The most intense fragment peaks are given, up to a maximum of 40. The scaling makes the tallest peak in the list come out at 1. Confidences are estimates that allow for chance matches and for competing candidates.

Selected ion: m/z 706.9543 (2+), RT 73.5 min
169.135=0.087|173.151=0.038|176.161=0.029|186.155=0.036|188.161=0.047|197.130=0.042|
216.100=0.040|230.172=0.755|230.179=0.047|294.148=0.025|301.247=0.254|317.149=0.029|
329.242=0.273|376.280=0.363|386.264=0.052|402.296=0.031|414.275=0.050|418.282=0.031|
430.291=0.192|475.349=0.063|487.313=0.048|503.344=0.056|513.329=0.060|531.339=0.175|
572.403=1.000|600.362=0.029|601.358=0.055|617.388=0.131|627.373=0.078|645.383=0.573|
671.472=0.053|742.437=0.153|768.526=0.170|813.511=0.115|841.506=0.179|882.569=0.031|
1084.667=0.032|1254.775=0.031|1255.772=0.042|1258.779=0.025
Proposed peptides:
1. [TMT6plex]-VTTNPVPVK[TMT6plex] (0.99)
Molecular formula: C59[13C]8H115N13[15N]2O17 | Calculated monoisotopic mass: 1411.8804 Da | Error: +9.6 ppm | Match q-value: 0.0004 | Source protein: 4-hydroxy-tetrahydrodipicolinate synthase (dapA, B8FQY8) | Species: Desulfitobacterium hafniense
Peak identities:
572.403 y3
230.172 tag ion
645.383 b4
376.280 y1
329.242 b1
301.247 a1
430.291 b2
841.506 b6
531.339 b3
768.526 y5
742.437 b5
617.388 a4
813.511 a6
169.135 int PV-CO
627.373 b4-H2O
475.349 y2
513.329 b3-H2O
503.344 a3
671.472 y4
197.130 int PV
216.100 int TN
1084.667 y8
402.296 a2
882.569 y6
317.149 int TTN

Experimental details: Sample origin: Desulfitobacterium hafniense DCB-2. Experimental condition: strain: DCB-2; material: cells; extract: OFF-Gel peptide fraction; fraction: 12. Proteolysis was carried out with trypsin. Mass spectrometer: Orbitrap Fusion Lumos. Fragmentation method: HCD.